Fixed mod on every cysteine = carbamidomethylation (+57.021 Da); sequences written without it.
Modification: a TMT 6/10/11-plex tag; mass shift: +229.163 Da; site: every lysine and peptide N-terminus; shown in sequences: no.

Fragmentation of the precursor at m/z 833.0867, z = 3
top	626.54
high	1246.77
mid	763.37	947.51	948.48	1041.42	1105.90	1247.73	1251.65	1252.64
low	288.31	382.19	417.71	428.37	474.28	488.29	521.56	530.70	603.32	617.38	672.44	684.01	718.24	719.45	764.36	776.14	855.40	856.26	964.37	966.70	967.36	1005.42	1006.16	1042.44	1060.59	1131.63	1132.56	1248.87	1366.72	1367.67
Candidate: EQFEALLADPLGEHDDAELR (very strong, 99%)
PTMs: only the fixed ones
Formula: C106[13C]4H170N27[15N]O38
Theoretical neutral mass: 2496.2335 Da
Bonds covered: 13 of 19
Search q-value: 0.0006
Protein: DNA double-strand break repair Rad50 ATPase (PAPYR_5885, A0ABQ8UKV2)
Residues: 1775-1794
Precursor neutral mass: 2496.238 Da
Matched peaks:
| m/z | ion |
|---|---|
| 288.31 | y2 |
| 488.29 | y4 |
| 603.32 | y5 |
| 718.24 | y6 |
| 855.40 | y7 |
| 428.37 | y7^2+ |
| 1041.42 | y9 |
| 1251.65 | y11 |
| 626.54 | y11^2+ |
| 1366.72 | y12 |
| 684.01 | y12^2+ |
| 776.14 | y14^2+ |
| 1006.16 | y18^2+ |
| 763.37 | b4 |
| 947.51 | b6 |
| 1060.59 | b7 |
| 1131.63 | b8 |
| 1246.77 | b9 |
| 672.44 | b10^2+ |
| 1005.42 | b16^2+ |
| 1105.90 | b18^2+ |
| 967.36 | y8-NH3 |
| 764.36 | b4 13C |
| 856.26 | y7 13C |
| 1042.44 | y9 13C |
| 1132.56 | b8 13C |
| 1247.73 | b9 13C |
| 1367.67 | y12 13C |

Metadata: Organism: Paratrimastix pyriformis. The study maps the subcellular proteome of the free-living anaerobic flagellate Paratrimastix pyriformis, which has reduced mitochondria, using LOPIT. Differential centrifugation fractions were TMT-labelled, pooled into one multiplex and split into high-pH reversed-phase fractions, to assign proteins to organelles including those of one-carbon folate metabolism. Sample conditions: material: cells; tmt channels: differential centrifugation subcellular fractions (LOPIT). Protein digestion was performed with trypsin. Fragmentation by CID; spectra measured on Orbitrap Fusion. MS2 resolution: low (0.5 m/z tolerance).